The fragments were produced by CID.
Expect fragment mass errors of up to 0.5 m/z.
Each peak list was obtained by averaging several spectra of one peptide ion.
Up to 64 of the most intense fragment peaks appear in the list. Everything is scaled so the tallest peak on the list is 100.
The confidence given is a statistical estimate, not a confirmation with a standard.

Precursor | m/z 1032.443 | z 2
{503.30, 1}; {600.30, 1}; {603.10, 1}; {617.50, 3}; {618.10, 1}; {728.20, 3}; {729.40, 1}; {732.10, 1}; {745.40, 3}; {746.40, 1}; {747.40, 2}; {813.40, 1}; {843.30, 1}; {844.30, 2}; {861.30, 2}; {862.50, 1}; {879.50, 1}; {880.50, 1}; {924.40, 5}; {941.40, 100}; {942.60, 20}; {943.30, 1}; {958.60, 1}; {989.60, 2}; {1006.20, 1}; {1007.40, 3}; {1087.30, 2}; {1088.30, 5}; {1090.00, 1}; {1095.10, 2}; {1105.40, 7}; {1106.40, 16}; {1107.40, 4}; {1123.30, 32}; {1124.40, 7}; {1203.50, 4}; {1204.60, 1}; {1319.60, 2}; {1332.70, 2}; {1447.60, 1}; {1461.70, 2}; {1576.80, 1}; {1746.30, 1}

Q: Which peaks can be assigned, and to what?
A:
- y5, 503.30
- y6, 617.50
- y7-NH3, 728.20
- y7, 745.40
- y7 isotope, 746.40
- b7, 861.30
- y9-NH3, 924.40
- y9, 941.40
- y9 isotope, 942.60
- b8-NH3, 1007.40
- b9-H2O, 1105.40
- b9-NH3, 1106.40
- b9-NH3 isotope, 1107.40
- b9, 1123.30
- b9 isotope, 1124.40
- b11, 1319.60
- b12, 1447.60

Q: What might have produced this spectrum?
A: NEDEDEEYVPVQNGQGNK (prob. 0.99)

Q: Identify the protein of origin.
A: Ribosome biogenesis protein brx1 (brx1, Q9HGL6), residues 16 to 33.

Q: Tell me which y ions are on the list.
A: y5, y6, y7 and y9.

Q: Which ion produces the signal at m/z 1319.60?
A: m/z: 1319.60 | Ion: b11 | Description: the first 11 residues (NEDEDEEYVPV), charge 1+

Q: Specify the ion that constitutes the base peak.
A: m/z 941.40 = y9; the last 9 residues (PVQNGQGNK), charge 1+.